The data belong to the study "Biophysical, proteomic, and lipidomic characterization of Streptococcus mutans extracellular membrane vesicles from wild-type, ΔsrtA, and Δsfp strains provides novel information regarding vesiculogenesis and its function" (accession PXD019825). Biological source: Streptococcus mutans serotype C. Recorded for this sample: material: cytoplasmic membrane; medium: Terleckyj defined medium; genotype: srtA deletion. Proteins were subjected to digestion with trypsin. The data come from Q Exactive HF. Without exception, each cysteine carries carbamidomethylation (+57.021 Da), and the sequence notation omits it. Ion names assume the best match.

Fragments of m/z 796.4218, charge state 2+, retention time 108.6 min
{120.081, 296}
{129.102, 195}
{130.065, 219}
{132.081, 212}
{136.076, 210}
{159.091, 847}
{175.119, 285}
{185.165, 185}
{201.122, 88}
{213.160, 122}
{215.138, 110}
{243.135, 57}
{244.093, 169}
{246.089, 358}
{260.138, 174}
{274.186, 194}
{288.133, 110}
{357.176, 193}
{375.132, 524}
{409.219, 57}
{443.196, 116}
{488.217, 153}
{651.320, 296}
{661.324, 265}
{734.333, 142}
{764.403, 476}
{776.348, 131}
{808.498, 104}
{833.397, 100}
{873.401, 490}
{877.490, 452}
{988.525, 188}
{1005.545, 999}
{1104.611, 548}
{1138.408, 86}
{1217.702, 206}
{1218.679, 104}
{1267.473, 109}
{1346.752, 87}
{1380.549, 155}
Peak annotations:
175.119	y1
409.219	y3
651.320	y5
764.403	y6
877.490	y7
1005.545	y8
1104.611	y9
1217.702	y10
1346.752	y11
246.089	b2
375.132	b3
488.217	b4
988.525	y8-NH3
185.165	LV-CO internal
213.160	LV internal
215.138	EL-CO internal
243.135	EL internal
244.093	NE internal
357.176	NEL internal
136.076	imm. Y
Assignment: MNELVQLLNQYAR
Reliability: 90%
Modified residues: none | Chemical formula: C69H114N20O21S | Matched intensity: 58% | Bonds covered: 9 of 12 | Species: Streptococcus mutans